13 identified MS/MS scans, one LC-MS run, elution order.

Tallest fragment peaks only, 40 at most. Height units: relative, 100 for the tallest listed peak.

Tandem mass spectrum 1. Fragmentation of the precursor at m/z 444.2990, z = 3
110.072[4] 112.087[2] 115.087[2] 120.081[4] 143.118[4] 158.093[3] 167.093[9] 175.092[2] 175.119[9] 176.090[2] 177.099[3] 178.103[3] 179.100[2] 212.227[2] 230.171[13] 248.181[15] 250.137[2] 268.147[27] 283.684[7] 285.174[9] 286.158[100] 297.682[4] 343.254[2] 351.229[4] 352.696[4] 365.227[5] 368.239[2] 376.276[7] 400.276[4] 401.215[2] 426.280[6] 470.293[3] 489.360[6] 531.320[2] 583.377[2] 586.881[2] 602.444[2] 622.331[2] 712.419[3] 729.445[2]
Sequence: [TMT6plex]-RTLEILK[TMT6plex]
Confidence: 0.90
Mass error: +0.2 ppm
Precursor neutral mass: 1329.875 Da
Fragment ions:
110.072[4](?) 112.087[2](imm R-17) 115.087[2](?) 120.081[4](?) 143.118[4](?) 158.093[3](?) 167.093[9](?) 175.092[2](?) 175.119[9](?) 176.090[2](?) 177.099[3](?) 178.103[3](?) 179.100[2](?) 212.227[2](?) 230.171[13](tag ion) 248.181[15](?) 250.137[2](?) 268.147[27](?) 283.684[7](?) 285.174[9](?) 286.158[100](?) 297.682[4](?) 343.254[2](?) 351.229[4](?) 352.696[4](?) 365.227[5](b4^2+) 368.239[2](?) 376.276[7](y1) 400.276[4](?) 401.215[2](?) 426.280[6](?) 470.293[3](b2-17) 489.360[6](y2) 531.320[2](?) 583.377[2](b3-17) 586.881[2](?) 602.444[2](y3) 622.331[2](?) 712.419[3](b4-17) 729.445[2](b4)

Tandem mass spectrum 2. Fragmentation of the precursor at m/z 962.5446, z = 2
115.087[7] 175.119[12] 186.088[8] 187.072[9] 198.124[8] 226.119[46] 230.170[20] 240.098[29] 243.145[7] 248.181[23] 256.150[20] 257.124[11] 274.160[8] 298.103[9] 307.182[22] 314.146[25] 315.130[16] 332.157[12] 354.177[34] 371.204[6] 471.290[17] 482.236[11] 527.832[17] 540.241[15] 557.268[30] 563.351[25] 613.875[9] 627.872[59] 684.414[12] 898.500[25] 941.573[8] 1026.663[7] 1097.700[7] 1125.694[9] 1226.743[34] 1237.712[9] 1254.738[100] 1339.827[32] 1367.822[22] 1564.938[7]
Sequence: [TMT6plex]-RQVTVQLAEIPQQQG
Confidence: 0.90
Mass error: +0.3 ppm
Precursor neutral mass: 1923.075 Da
Fragment ions:
115.087[7](?) 175.119[12](?) 186.088[8](y2-18) 187.072[9](y2-17) 198.124[8](internal PQ-28) 226.119[46](internal PQ) 230.170[20](tag ion) 240.098[29](?) 243.145[7](?) 248.181[23](?) 256.150[20](?) 257.124[11](internal QQ) 274.160[8](?) 298.103[9](?) 307.182[22](?) 314.146[25](y3-18) 315.130[16](y3-17) 332.157[12](y3) 354.177[34](internal PQQ) 371.204[6](?) 471.290[17](?) 482.236[11](internal PQQQ) 527.832[17](b7^2+) 540.241[15](y5-17) 557.268[30](y5) 563.351[25](b8^2+) 613.875[9](?) 627.872[59](b9^2+) 684.414[12](b10^2+) 898.500[25](?) 941.573[8](b6) 1026.663[7](?) 1097.700[7](a8) 1125.694[9](b8) 1226.743[34](a9) 1237.712[9](b9-17) 1254.738[100](b9) 1339.827[32](a10) 1367.822[22](b10) 1564.938[7](?)

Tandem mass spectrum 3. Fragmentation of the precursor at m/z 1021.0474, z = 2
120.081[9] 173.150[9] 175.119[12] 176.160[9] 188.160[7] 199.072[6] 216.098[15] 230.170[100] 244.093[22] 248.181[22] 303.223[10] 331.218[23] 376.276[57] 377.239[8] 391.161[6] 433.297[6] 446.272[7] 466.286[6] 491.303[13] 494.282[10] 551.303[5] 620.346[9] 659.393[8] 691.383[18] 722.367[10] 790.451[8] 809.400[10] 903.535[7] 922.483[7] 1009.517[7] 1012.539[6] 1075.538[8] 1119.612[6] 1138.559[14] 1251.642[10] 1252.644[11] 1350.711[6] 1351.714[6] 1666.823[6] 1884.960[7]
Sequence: [TMT6plex]-TYGGNSLSELVAEDK[TMT6plex]
Confidence: 0.99
Mass error: +1.1 ppm
Precursor neutral mass: 2040.080 Da
Fragment ions:
120.081[9](?) 173.150[9](?) 175.119[12](?) 176.160[9](?) 188.160[7](?) 199.072[6](?) 216.098[15](?) 230.170[100](tag ion) 244.093[22](?) 248.181[22](?) 303.223[10](a1) 331.218[23](b1) 376.276[57](y1) 377.239[8](?) 391.161[6](?) 433.297[6](?) 446.272[7](?) 466.286[6](a2) 491.303[13](y2) 494.282[10](b2) 551.303[5](b3) 620.346[9](y3) 659.393[8](?) 691.383[18](y4) 722.367[10](b5) 790.451[8](y5) 809.400[10](b6) 903.535[7](y6) 922.483[7](b7) 1009.517[7](b8) 1012.539[6](p-17^2+) 1075.538[8](?) 1119.612[6](y8) 1138.559[14](b9) 1251.642[10](b10) 1252.644[11](b10 M+1) 1350.711[6](b11) 1351.714[6](b11 M+1) 1666.823[6](?) 1884.960[7](?)

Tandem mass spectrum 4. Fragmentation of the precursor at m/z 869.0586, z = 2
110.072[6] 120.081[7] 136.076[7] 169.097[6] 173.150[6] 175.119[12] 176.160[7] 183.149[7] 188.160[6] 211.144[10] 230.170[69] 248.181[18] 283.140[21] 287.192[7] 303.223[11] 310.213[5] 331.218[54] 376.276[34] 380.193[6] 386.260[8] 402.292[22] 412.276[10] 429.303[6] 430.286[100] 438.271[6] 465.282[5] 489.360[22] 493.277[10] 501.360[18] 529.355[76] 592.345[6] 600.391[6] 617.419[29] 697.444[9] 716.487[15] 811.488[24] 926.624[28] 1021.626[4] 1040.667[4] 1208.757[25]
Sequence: [TMT6plex]-TVVPANPLVQLK[TMT6plex]
Confidence: 0.99
Mass error: +3.5 ppm
Precursor neutral mass: 1736.103 Da
Fragment ions:
110.072[6](?) 120.081[7](?) 136.076[7](?) 169.097[6](internal PA) 173.150[6](?) 175.119[12](?) 176.160[7](?) 183.149[7](internal PL-28) 188.160[6](?) 211.144[10](internal PL) 230.170[69](tag ion) 248.181[18](?) 283.140[21](internal PAN) 287.192[7](?) 303.223[11](a1) 310.213[5](internal PLV) 331.218[54](b1) 376.276[34](y1) 380.193[6](internal PANP) 386.260[8](?) 402.292[22](a2) 412.276[10](b2-18) 429.303[6](?) 430.286[100](b2) 438.271[6](internal PLVQ) 465.282[5](?) 489.360[22](y2) 493.277[10](internal PANPL) 501.360[18](a3) 529.355[76](b3) 592.345[6](internal PANPLV) 600.391[6](y3-17) 617.419[29](y3) 697.444[9](b5) 716.487[15](y4) 811.488[24](b6) 926.624[28](y6) 1021.626[4](b8) 1040.667[4](y7) 1208.757[25](y9)

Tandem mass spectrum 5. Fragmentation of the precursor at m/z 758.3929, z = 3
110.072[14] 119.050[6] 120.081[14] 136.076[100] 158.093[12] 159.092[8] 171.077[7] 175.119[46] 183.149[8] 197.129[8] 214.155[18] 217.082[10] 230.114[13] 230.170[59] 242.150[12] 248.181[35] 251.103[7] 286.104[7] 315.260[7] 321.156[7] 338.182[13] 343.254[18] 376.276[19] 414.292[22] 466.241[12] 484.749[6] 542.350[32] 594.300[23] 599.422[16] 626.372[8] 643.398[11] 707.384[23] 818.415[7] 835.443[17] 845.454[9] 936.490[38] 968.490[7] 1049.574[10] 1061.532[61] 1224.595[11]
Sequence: [TMT6plex]-LAQTDSTDYLTQLQQYR
Confidence: 0.99
Mass error: +1.3 ppm
Precursor neutral mass: 2272.157 Da
Fragment ions:
110.072[14](?) 119.050[6](?) 120.081[14](?) 136.076[100](imm Y) 158.093[12](y1-17) 159.092[8](?) 171.077[7](?) 175.119[46](y1) 183.149[8](?) 197.129[8](?) 214.155[18](internal QL-28) 217.082[10](internal TD) 230.114[13](internal QT) 230.170[59](tag ion) 242.150[12](internal QL) 248.181[35](?) 251.103[7](?) 286.104[7](?) 315.260[7](a1) 321.156[7](y2-17) 338.182[13](y2) 343.254[18](b1) 376.276[19](?) 414.292[22](b2) 466.241[12](y3) 484.749[6](?) 542.350[32](b3) 594.300[23](y4) 599.422[16](?) 626.372[8](b4-17) 643.398[11](b4) 707.384[23](y5) 818.415[7](y6-17) 835.443[17](y6) 845.454[9](b6) 936.490[38](y7) 968.490[7](?) 1049.574[10](y8) 1061.532[61](b8) 1224.595[11](b9)

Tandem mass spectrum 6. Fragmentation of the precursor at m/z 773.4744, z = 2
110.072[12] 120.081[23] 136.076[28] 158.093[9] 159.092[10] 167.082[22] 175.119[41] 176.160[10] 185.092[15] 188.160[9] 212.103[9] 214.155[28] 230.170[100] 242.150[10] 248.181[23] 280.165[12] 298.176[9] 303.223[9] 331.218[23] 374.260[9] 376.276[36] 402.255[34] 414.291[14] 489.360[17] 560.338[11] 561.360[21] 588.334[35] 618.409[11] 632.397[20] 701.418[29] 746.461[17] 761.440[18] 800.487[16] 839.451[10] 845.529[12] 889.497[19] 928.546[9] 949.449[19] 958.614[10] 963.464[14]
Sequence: [TMT6plex]-TAWLVQELK[TMT6plex]
Confidence: 0.99
Mass error: +0.7 ppm
Precursor neutral mass: 1544.934 Da
Fragment ions:
110.072[12](?) 120.081[23](?) 136.076[28](?) 158.093[9](?) 159.092[10](imm W) 167.082[22](?) 175.119[41](?) 176.160[10](?) 185.092[15](?) 188.160[9](?) 212.103[9](?) 214.155[28](?) 230.170[100](tag ion) 242.150[10](?) 248.181[23](?) 280.165[12](?) 298.176[9](?) 303.223[9](a1) 331.218[23](b1) 374.260[9](a2) 376.276[36](y1) 402.255[34](b2) 414.291[14](?) 489.360[17](y2) 560.338[11](a3) 561.360[21](?) 588.334[35](b3) 618.409[11](y3) 632.397[20](?) 701.418[29](b4) 746.461[17](y4) 761.440[18](?) 800.487[16](b5) 839.451[10](?) 845.529[12](y5) 889.497[19](?) 928.546[9](b6) 949.449[19](?) 958.614[10](y6) 963.464[14](?)
Probable co-eluting peptide: [TMT6plex]-ALFAEQPSLIAPGGNAYTNR (3+, m/z 773.75): y1 175.119, b2 414.291, b3 561.360, b4 632.397, b5 761.440, b6 889.497, y9 949.449

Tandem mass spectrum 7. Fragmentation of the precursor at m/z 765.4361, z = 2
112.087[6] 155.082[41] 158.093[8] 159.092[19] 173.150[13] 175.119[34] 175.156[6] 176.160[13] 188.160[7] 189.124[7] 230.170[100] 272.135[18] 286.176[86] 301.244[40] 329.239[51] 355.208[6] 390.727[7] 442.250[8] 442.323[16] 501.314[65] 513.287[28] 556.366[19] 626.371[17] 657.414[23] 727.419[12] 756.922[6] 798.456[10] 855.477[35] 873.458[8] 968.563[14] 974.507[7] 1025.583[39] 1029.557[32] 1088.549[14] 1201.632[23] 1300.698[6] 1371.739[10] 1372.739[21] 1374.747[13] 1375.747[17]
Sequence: [TMT6plex]-VINTWADVLNR
Confidence: 0.99
Mass error: +0.8 ppm
Precursor neutral mass: 1528.858 Da
Fragment ions:
112.087[6](imm R-17) 155.082[41](?) 158.093[8](y1-17) 159.092[19](imm W) 173.150[13](?) 175.119[34](y1) 175.156[6](?) 176.160[13](?) 188.160[7](?) 189.124[7](?) 230.170[100](tag ion) 272.135[18](y2-17) 286.176[86](?) 301.244[40](a1) 329.239[51](b1) 355.208[6](?) 390.727[7](?) 442.250[8](?) 442.323[16](b2) 501.314[65](y4) 513.287[28](?) 556.366[19](b3) 626.371[17](?) 657.414[23](b4) 727.419[12](?) 756.922[6](p-17^2+) 798.456[10](?) 855.477[35](?) 873.458[8](y7) 968.563[14](?) 974.507[7](y8) 1025.583[39](?) 1029.557[32](b7) 1088.549[14](y9) 1201.632[23](y10) 1300.698[6](?) 1371.739[10](?) 1372.739[21](?) 1374.747[13](?) 1375.747[17](?)

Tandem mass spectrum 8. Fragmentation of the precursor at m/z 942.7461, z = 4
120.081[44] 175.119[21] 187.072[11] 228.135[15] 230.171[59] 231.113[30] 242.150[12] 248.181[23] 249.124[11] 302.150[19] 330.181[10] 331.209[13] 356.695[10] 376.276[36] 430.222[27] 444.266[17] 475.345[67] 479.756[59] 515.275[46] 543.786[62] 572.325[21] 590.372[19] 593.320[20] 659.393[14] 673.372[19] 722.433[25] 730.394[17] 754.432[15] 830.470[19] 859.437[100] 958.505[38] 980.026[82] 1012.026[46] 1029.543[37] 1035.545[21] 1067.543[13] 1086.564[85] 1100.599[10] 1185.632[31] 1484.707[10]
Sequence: [TMT6plex]-VDGATGEVAGVFTAIQPSDTDM[Oxidation]GGK[TMT6plex]EAVDVK[TMT6plex]
Confidence: 0.90
Mass error: +0.2 ppm
Precursor neutral mass: 3766.955 Da
Fragment ions:
120.081[44](imm F) 175.119[21](?) 187.072[11](internal GE) 228.135[15](internal VAG) 230.171[59](tag ion) 231.113[30](internal FT-18) 242.150[12](internal IQ) 248.181[23](?) 249.124[11](internal FT) 302.150[19](?) 330.181[10](?) 331.209[13](?) 356.695[10](?) 376.276[36](y1) 430.222[27](?) 444.266[17](b2) 475.345[67](y2) 479.756[59](?) 515.275[46](?) 543.786[62](?) 572.325[21](b4) 590.372[19](y3) 593.320[20](?) 659.393[14](?) 673.372[19](b5) 722.433[25](y10-64^2+) 730.394[17](b6) 754.432[15](y10^2+) 830.470[19](?) 859.437[100](b7) 958.505[38](b8) 980.026[82](y15-64^2+) 1012.026[46](y15^2+) 1029.543[37](b9) 1035.545[21](?) 1067.543[13](y16-17^2+) 1086.564[85](b10) 1100.599[10](?) 1185.632[31](b11) 1484.707[10](?)

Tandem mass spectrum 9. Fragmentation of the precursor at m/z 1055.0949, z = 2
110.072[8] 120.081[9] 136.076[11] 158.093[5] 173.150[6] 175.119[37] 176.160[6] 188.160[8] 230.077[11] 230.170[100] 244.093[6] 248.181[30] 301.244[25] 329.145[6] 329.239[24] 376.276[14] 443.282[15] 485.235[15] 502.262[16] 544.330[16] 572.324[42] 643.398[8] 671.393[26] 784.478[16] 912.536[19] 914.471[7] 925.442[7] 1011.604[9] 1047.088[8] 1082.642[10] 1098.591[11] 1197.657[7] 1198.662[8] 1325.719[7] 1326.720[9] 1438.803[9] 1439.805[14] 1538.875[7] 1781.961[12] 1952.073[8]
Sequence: [TMT6plex]-VNEVLQVAINQGLPTER
Confidence: 0.99
Mass error: -1.9 ppm
Precursor neutral mass: 2108.175 Da
Fragment ions:
110.072[8](?) 120.081[9](?) 136.076[11](?) 158.093[5](y1-17) 173.150[6](?) 175.119[37](y1) 176.160[6](?) 188.160[8](?) 230.077[11](?) 230.170[100](tag ion) 244.093[6](internal NE) 248.181[30](?) 301.244[25](a1) 329.145[6](?) 329.239[24](b1) 376.276[14](?) 443.282[15](b2) 485.235[15](y4-17) 502.262[16](y4) 544.330[16](a3) 572.324[42](b3) 643.398[8](a4) 671.393[26](b4) 784.478[16](b5) 912.536[19](b6) 914.471[7](y8) 925.442[7](?) 1011.604[9](b7) 1047.088[8](?) 1082.642[10](b8) 1098.591[11](y10) 1197.657[7](y11) 1198.662[8](y11 M+1) 1325.719[7](y12) 1326.720[9](y12 M+1) 1438.803[9](y13) 1439.805[14](y13 M+1) 1538.875[7](?) 1781.961[12](?) 1952.073[8](?)

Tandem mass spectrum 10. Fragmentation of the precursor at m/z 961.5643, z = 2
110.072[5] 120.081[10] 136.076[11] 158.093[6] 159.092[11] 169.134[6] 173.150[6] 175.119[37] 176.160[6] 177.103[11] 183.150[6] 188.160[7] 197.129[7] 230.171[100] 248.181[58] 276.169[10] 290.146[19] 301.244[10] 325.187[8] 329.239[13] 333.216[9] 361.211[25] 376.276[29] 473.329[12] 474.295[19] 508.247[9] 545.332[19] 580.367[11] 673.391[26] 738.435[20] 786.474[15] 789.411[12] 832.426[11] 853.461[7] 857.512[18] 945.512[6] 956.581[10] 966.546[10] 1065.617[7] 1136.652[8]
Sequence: [TMT6plex]-MLAQLAVLDSAGFK[TMT6plex]
Confidence: 0.99
Mass error: +1.5 ppm
Precursor neutral mass: 1921.114 Da
Fragment ions:
110.072[5](?) 120.081[10](imm F) 136.076[11](?) 158.093[6](?) 159.092[11](?) 169.134[6](?) 173.150[6](?) 175.119[37](?) 176.160[6](?) 177.103[11](?) 183.150[6](?) 188.160[7](?) 197.129[7](?) 230.171[100](tag ion) 248.181[58](?) 276.169[10](?) 290.146[19](?) 301.244[10](?) 325.187[8](?) 329.239[13](?) 333.216[9](a1) 361.211[25](b1) 376.276[29](y1) 473.329[12](?) 474.295[19](b2) 508.247[9](?) 545.332[19](b3) 580.367[11](y3) 673.391[26](b4) 738.435[20](y5) 786.474[15](b5) 789.411[12](?) 832.426[11](?) 853.461[7](y6) 857.512[18](b6) 945.512[6](?) 956.581[10](b7) 966.546[10](y7) 1065.617[7](y8) 1136.652[8](y9)

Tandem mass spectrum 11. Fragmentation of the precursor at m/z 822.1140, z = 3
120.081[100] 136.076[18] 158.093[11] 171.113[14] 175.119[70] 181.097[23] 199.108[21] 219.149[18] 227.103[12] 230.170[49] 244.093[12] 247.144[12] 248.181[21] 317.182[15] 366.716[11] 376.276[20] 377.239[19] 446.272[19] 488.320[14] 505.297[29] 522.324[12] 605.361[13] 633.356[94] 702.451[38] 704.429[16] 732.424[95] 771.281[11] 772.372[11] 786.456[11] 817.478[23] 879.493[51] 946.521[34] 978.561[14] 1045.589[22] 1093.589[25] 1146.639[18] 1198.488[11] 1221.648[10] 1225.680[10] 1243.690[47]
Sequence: [TMT6plex]-FQQVFVDQPTVEDTISILR
Confidence: 0.99
Mass error: -0.4 ppm
Precursor neutral mass: 2463.320 Da
Fragment ions:
120.081[100](imm F) 136.076[18](?) 158.093[11](y1-17) 171.113[14](internal PT-28) 175.119[70](y1) 181.097[23](internal PT-18) 199.108[21](internal PT) 219.149[18](internal VF-28) 227.103[12](?) 230.170[49](tag ion) 244.093[12](internal DQ) 247.144[12](internal VF) 248.181[21](?) 317.182[15](?) 366.716[11](?) 376.276[20](?) 377.239[19](b1) 446.272[19](?) 488.320[14](y4) 505.297[29](b2) 522.324[12](?) 605.361[13](a3) 633.356[94](b3) 702.451[38](y6) 704.429[16](a4) 732.424[95](b4) 771.281[11](?) 772.372[11](?) 786.456[11](?) 817.478[23](y7) 879.493[51](b5) 946.521[34](y8) 978.561[14](b6) 1045.589[22](y9) 1093.589[25](b7) 1146.639[18](y10) 1198.488[11](?) 1221.648[10](b8) 1225.680[10](y11-18) 1243.690[47](y11)

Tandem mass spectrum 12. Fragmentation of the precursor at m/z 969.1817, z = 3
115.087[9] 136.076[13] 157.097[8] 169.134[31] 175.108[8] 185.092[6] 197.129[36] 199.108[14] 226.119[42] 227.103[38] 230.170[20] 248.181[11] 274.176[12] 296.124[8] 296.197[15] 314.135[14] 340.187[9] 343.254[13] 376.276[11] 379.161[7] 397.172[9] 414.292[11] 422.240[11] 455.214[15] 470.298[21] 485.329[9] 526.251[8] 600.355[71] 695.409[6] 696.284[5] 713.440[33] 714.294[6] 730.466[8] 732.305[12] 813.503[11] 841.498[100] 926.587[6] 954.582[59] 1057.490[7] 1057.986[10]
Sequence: [TMT6plex]-IAADIQIPESTTTDPELDAPQPVVGV
Confidence: 0.90
Mass error: +2.1 ppm
Precursor neutral mass: 2904.523 Da
Fragment ions:
115.087[9](?) 136.076[13](?) 157.097[8](y2-18) 169.134[31](internal PV-28) 175.108[8](y2) 185.092[6](?) 197.129[36](internal PV) 199.108[14](internal PE-28) 226.119[42](internal PQ) 227.103[38](internal PE) 230.170[20](tag ion) 248.181[11](?) 274.176[12](y3) 296.124[8](internal PES-18) 296.197[15](internal PVV) 314.135[14](internal PES) 340.187[9](internal IPE) 343.254[13](b1) 376.276[11](?) 379.161[7](?) 397.172[9](?) 414.292[11](b2) 422.240[11](internal PQPV) 455.214[15](internal DPEL) 470.298[21](y5) 485.329[9](b3) 526.251[8](internal PELDA) 600.355[71](b4) 695.409[6](y7) 696.284[5](?) 713.440[33](b5) 714.294[6](?) 730.466[8](?) 732.305[12](?) 813.503[11](a6) 841.498[100](b6) 926.587[6](a7) 954.582[59](b7) 1057.490[7](?) 1057.986[10](?)

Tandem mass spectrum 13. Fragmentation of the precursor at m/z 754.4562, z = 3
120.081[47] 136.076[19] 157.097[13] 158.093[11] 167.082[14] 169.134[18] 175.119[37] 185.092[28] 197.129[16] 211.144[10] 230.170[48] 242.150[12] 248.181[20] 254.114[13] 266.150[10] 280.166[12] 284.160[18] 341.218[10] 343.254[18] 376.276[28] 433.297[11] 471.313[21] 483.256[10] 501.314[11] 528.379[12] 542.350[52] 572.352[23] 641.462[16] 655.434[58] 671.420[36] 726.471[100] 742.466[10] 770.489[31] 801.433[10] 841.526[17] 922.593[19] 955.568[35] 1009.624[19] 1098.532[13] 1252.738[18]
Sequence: [TMT6plex]-LQAIAPVSPSINAVVAAVVGR
Confidence: 0.99
Mass error: -0.1 ppm
Precursor neutral mass: 2260.347 Da
Fragment ions:
120.081[47](?) 136.076[19](?) 157.097[13](internal VG) 158.093[11](y1-17) 167.082[14](internal SP-18) 169.134[18](internal PV-28) 175.119[37](y1) 185.092[28](internal SP) 197.129[16](internal PV) 211.144[10](?) 230.170[48](tag ion) 242.150[12](internal VAA) 248.181[20](?) 254.114[13](?) 266.150[10](internal PVS-18) 280.166[12](?) 284.160[18](internal PVS) 341.218[10](internal AVVA) 343.254[18](b1) 376.276[28](?) 433.297[11](?) 471.313[21](b2) 483.256[10](internal PSINA) 501.314[11](y5) 528.379[12](?) 542.350[52](b3) 572.352[23](y6) 641.462[16](?) 655.434[58](b4) 671.420[36](y7) 726.471[100](b5) 742.466[10](?) 770.489[31](y8) 801.433[10](?) 841.526[17](y9) 922.593[19](b7) 955.568[35](y10) 1009.624[19](b8) 1098.532[13](?) 1252.738[18](y13)

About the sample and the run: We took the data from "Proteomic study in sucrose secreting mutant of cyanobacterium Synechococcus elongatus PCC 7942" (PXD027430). Biological source: Synechococcus elongatus PCC 7942 = FACHB-805. Proteomic analysis of a Synechococcus elongatus PCC 7942 strain engineered for inducible sucrose secretion, to see how sucrose export changes the proteome. Samples were TMT-labelled and pooled, so the single run holds several conditions mixed together. The sample was digested using trypsin. Instrument of acquisition: Q Exactive HF.